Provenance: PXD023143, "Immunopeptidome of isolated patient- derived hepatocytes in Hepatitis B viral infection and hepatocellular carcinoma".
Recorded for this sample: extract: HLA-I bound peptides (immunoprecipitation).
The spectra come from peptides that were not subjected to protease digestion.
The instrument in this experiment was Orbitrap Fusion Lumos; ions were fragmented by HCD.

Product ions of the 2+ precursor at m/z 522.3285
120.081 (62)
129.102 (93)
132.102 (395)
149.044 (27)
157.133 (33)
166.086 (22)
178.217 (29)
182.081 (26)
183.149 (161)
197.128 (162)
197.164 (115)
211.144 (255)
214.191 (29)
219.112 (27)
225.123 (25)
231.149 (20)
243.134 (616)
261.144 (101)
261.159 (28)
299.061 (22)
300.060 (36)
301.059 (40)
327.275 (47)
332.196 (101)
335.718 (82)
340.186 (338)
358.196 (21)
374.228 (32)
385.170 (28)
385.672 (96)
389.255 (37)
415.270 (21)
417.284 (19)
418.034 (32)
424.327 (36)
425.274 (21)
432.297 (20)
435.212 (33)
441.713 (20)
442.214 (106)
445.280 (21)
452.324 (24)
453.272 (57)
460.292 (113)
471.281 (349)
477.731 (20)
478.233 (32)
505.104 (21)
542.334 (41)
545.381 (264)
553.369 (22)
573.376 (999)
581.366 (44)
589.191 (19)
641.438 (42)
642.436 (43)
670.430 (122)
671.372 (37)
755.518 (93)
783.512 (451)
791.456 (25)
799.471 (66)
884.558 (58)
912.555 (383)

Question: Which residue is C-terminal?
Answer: Leucine or isoleucine [L/I].

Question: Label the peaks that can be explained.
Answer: 132.102 -> y(1) +I, 261.144 -> y(2) +E, 374.228 -> y(3) +L, 471.281 -> y(4) +P, 389.255 -> b(3) +KIF, 460.292 -> b(4) +A, 573.376 -> b(5) +I, 670.430 -> b(6) +P, 335.718 -> b(6)^2, 783.512 -> b(7) +L, 912.555 -> b(8) +E, 243.134 -> y(2)-H2O, 453.272 -> y(4)-H2O, 214.191 -> a(2), 432.297 -> a(4), 545.381 -> a(5), 642.436 -> a(6), 755.518 -> a(7), 884.558 -> a(8), 183.149 -> int IP-CO, 211.144 -> int IP, 219.112 -> int FA, 261.159 -> int IF, 332.196 -> int IFA, 340.186 -> int PLE, 445.280 -> int IFAI, 120.081 -> F immonium

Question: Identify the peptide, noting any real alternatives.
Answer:
#1 KIFAIPLEI, 99%

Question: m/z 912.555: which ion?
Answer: m/z 912.555 is b(8): the first 8 residues (KIFAIPLE), charge 1+.

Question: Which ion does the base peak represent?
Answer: The ion b(5) gives the peak at m/z 573.376; it corresponds to the first 5 residues (KIFAI), charge 1+.